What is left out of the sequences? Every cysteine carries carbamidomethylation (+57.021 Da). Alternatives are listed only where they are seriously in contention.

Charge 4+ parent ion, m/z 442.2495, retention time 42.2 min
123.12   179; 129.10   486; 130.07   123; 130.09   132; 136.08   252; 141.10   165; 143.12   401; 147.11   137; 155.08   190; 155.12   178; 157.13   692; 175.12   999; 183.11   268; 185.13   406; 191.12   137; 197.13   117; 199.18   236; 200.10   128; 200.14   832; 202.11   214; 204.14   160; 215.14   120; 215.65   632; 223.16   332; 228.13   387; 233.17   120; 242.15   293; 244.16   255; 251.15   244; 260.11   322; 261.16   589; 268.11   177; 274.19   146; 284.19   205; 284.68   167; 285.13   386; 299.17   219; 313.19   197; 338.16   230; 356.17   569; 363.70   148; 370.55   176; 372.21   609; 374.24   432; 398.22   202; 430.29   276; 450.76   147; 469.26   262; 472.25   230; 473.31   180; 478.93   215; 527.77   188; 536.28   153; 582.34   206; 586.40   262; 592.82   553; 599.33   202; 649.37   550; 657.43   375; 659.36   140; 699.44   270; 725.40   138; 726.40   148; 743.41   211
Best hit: IAFHILQAEPTDVRR [0.99]
Modified residues: none | Calculated monoisotopic mass: 1764.9635 Da | Error: +3.0 ppm | Cleavages seen: 9 of 14 | Source protein: Recombination protein RecR (recR, A0ABY6I973) | Protein positions: 27-41 | Protein's organism: Streptomyces peucetius | Residues the ladder does not order: I1-A2, A8-E9, P10-D12, V13-R14
Peak annotations:
- 175.12: y1
- 430.29: y3
- 215.65: y3²⁺
- 743.41: y6
- 372.21: y6²⁺
- 472.25: y8²⁺
- 536.28: y9²⁺
- 592.82: y10²⁺
- 649.37: y11²⁺
- 478.93: y12³⁺
- 185.13: b2
- 469.26: b4
- 582.34: b5
- 725.40: y6-H2O
- 726.40: y6-NH3
- 363.70: y6-NH3²⁺
- 527.77: y9-NH3²⁺
- 157.13: a2
- 313.19: LQA internal
- 356.17: AFH internal
- 398.22: FHI internal

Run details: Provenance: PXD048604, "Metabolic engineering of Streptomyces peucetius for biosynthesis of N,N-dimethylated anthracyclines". The biological material was derived from Streptomyces peucetius subsp. caesius. Proteins were digested with trypsin. MS2 spectra: HCD, acquired on Q Exactive HF.